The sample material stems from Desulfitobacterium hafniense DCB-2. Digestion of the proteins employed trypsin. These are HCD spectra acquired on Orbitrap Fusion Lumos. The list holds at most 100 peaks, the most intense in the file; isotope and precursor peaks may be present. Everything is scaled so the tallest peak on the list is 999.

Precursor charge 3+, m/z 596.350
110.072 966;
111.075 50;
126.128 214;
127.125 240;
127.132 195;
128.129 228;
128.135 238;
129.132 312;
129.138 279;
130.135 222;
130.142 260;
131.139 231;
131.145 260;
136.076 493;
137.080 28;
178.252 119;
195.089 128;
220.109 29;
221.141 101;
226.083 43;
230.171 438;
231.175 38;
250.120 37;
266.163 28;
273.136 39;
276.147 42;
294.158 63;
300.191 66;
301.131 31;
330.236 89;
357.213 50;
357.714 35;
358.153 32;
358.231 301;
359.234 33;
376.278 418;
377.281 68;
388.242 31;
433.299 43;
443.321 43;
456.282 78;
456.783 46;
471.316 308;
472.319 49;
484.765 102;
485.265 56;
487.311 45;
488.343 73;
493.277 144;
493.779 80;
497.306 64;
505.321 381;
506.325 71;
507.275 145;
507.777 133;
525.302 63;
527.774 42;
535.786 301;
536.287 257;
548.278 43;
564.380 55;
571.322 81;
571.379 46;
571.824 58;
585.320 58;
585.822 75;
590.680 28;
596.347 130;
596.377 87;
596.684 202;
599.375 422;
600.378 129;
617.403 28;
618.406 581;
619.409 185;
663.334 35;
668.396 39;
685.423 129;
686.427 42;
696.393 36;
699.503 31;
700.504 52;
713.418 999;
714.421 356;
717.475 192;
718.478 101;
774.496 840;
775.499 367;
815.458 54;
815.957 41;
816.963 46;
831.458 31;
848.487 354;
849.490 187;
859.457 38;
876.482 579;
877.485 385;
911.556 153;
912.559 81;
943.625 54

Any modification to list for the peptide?
Yes, the peptide carries a TMT 6/10/11-plex tag on the N-terminus and a TMT 6/10/11-plex tag on K11.

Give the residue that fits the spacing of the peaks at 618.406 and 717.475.
The separation is 99.069, consistent with valine (V) at residue mass 99.068.

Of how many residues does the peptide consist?
It has 11 residues.

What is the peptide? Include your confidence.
{"(+229.16)-QLQNYHGVLEK(+229.16)": "very strong, 99%"}

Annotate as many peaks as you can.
[(713.418, "b4+"), (110.072, "imm H"), (774.496, "y5+"), (618.406, "y3+"), (876.482, "b5+"), (136.076, "imm Y"), (230.171, "intact tag"), (599.375, "b3+"), (376.278, "y1+"), (877.485, "b5+ iso1"), (505.321, "y2+"), (775.499, "y5+ iso1"), (714.421, "b4+ iso1"), (848.487, "a5+"), (129.132, "tag reporter"), (471.316, "b2+"), (358.231, "b1+"), (535.786, "b7++"), (129.138, "tag reporter"), (130.142, "tag reporter"), (131.145, "tag reporter"), (536.287, "b7++ iso1"), (127.125, "tag reporter"), (128.135, "tag reporter"), (131.139, "tag reporter"), (128.129, "tag reporter"), (130.135, "tag reporter"), (126.128, "tag reporter"), (596.684, "prec+++ iso1"), (127.132, "tag reporter"), (717.475, "y4+"), (849.490, "a5+ iso1"), (619.409, "y3+ iso1"), (911.556, "y6+"), (507.275, "b6++"), (507.777, "b6++ iso1"), (596.347, "prec+++"), (685.423, "a4+"), (600.378, "b3+ iso1"), (195.089, "internal HG"), (718.478, "y4+ iso1"), (330.236, "a1+"), (912.559, "y6+ iso1"), (456.282, "y6++"), (585.822, "b8++ iso1"), (506.325, "y2+ iso1"), (377.281, "y1+ iso1"), (294.158, "internal HGV"), (585.320, "b8++"), (111.075, "imm H iso1"), (472.319, "b2+ iso1"), (456.783, "y6++ iso1"), (571.379, "a3+"), (487.311, "y2-H2O+"), (443.321, "a2+"), (686.427, "a4+ iso1"), (273.136, "internal YH-CO"), (231.175, "intact tag iso1"), (859.457, "b5-NH3+"), (696.393, "b4-NH3+"), (359.234, "b1+ iso1"), (358.153, "internal YHG"), (301.131, "internal YH"), (137.080, "imm Y iso1")]

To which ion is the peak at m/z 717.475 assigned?
That peak, m/z 717.475, is y4+: the last 4 residues (VLEK), charge 1+.